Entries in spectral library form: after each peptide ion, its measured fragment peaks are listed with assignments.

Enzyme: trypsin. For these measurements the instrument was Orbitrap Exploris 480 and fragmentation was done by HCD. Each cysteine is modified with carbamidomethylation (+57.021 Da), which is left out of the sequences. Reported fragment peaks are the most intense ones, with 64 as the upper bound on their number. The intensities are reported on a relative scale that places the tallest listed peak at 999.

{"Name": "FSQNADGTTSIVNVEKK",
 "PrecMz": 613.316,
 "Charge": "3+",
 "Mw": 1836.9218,
 "ms2": {"101.071": [136, "imm(Q)"],"102.055": [37, "imm(E)"],"104.053": 183,"110.071": 103,"120.081": [556, "imm(F)"],"129.102": [128, "y1-H2O"],"136.075": 49,"147.113": [78, "y1"],"159.076": 36,"175.119": 158,"206.100": 134,"207.113": [105, "a2"],"216.098": 42,"219.149": 77,"226.117": 37,"235.108": [64, "b2"],"239.114": 41,"247.143": 35,"251.121": 935,"275.207": [51, "y2"],"279.116": 768,"290.146": 66,"378.184": 87,"415.195": 44,"419.188": 51,"452.253": 97,"464.727": 85,"473.733": 44,"507.256": 79,"529.276": 38,"547.250": 106,"588.336": [54, "y11++"],"595.358": 53,"603.790": 270,"604.780": 45,"617.367": [81, "y5"],"618.280": 221,"645.851": [76, "y12++"],"678.388": 54,"681.369": [55, "y13++"],"689.321": 242,"716.432": [128, "y6"],"719.338": 41,"738.388": [99, "y14++"],"773.377": 39,"774.383": 55,"790.369": 164,"793.416": [45, "y15-H2O++"],"793.906": [95, "y15-NH3++"],"829.351": 67,"830.367": 54,"845.933": [80, "y16++"],"847.390": 999,"903.497": 88,"916.554": [66, "y8"],"928.456": 84,"929.445": 53,"946.458": 726,"986.537": 62,"995.452": 55,"997.449": 36,"1017.586": [68, "y9"],"1087.574": 38,"1093.531": 100}}
How sure: 0.99